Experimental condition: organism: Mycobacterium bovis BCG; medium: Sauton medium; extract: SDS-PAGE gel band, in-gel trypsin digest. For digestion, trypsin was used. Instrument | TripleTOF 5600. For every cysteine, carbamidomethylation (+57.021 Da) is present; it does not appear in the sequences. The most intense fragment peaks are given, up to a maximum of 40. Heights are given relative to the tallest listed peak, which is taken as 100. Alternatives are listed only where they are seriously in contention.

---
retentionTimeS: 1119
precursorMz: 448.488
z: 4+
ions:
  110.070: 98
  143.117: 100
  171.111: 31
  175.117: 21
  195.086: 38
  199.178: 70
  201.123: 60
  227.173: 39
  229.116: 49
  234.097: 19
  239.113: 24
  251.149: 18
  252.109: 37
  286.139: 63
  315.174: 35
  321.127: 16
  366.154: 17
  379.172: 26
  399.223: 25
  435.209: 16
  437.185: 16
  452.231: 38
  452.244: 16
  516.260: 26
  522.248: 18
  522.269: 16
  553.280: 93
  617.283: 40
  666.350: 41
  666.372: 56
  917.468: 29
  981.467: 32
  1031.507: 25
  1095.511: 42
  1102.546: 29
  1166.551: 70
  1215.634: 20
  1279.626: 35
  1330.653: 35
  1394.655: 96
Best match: LLGLDLANGGHLTHGM[Oxidation]R
P(correct): 99%
Elemental formula: C76H127N25O23S | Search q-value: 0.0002 | Order taken from the database: G3-L4, G9-L12, T13-H14, G15-M16
Identified fragments: {"y1": 175.117, "y3": 379.172, "y5": 617.283, "y9": 981.467, "y10": 1095.511, "y11": 1166.551, "y12": 1279.626, "y13": 1394.655, "y15+++": 522.269, "b2": 227.173, "y3-CH4SO": 315.174, "y5-CH4SO": 553.280, "y9-CH4SO": 917.468, "y10-CH4SO": 1031.507, "y11-CH4SO": 1102.546, "y12-CH4SO": 1215.634, "y13-CH4SO": 1330.653, "a2": 199.178, "internal GGH": 252.109, "internal GLD": 286.139, "internal LGLD": 399.223, "immonium H": 110.070}